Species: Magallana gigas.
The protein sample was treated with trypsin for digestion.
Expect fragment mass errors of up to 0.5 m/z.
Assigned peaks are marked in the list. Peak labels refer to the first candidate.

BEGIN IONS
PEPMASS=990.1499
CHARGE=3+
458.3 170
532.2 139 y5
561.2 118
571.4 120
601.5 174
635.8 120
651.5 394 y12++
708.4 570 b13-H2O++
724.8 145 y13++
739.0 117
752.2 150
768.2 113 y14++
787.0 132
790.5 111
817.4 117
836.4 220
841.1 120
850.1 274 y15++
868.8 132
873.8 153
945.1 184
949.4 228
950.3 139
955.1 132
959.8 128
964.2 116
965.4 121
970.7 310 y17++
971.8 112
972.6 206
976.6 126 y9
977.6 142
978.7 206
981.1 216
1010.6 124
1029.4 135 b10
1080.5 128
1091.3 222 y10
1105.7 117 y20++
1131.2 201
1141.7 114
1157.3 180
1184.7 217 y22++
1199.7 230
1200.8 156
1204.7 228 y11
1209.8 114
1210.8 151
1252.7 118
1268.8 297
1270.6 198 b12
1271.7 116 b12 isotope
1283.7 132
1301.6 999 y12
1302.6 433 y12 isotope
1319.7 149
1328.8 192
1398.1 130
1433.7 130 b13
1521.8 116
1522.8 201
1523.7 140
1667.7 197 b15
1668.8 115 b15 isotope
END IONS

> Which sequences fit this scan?
IMNELSANGVQIYSFPIDDETVAEANK
How sure: confident, 99%

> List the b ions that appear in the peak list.
b10, b12, b13 and b15.